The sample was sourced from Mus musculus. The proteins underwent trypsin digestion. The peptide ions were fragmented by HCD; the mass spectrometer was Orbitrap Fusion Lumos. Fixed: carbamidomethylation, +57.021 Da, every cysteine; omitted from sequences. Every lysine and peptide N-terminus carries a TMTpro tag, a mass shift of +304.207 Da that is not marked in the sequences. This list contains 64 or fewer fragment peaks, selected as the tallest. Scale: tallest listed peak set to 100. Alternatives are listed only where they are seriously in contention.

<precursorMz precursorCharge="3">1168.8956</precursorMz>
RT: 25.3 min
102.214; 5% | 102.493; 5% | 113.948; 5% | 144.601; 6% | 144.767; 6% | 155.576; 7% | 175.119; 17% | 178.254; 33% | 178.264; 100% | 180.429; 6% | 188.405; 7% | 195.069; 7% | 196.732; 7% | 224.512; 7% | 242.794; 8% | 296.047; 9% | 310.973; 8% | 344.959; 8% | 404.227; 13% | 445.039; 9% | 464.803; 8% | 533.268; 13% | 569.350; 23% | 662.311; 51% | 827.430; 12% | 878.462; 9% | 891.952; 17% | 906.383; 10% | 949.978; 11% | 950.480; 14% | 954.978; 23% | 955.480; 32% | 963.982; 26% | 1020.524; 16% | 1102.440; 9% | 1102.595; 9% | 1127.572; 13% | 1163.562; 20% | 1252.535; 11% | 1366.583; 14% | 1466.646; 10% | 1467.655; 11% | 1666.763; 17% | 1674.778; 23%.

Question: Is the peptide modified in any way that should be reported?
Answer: Modifications to report: none.

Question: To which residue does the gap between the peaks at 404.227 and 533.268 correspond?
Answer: Between the peaks lies a gap of 129.041, matching glutamate (E), for which the residue mass is 129.043.

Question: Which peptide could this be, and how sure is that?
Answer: KREDEEEEEGSIVNGSTTEDEEQTR (99%)

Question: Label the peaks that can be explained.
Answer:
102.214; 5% none | 102.493; 5% none | 113.948; 5% none | 144.601; 6% none | 144.767; 6% none | 155.576; 7% none | 175.119; 17% y1+ | 178.254; 33% none | 178.264; 100% none | 180.429; 6% none | 188.405; 7% none | 195.069; 7% none | 196.732; 7% none | 224.512; 7% none | 242.794; 8% none | 296.047; 9% none | 310.973; 8% none | 344.959; 8% none | 404.227; 13% y3+ | 445.039; 9% none | 464.803; 8% none | 533.268; 13% y4+ | 569.350; 23% b4++ | 662.311; 51% y5+ | 827.430; 12% b8++ | 878.462; 9% none | 891.952; 17% b9++ | 906.383; 10% y7+ | 949.978; 11% none | 950.480; 14% none | 954.978; 23% b11-H2O++ | 955.480; 32% b11-NH3++ | 963.982; 26% b11++ | 1020.524; 16% b12++ | 1102.440; 9% none | 1102.595; 9% none | 1127.572; 13% none | 1163.562; 20% none | 1252.535; 11% y11+ | 1366.583; 14% y12+ | 1466.646; 10% none | 1467.655; 11% none | 1666.763; 17% none | 1674.778; 23% none.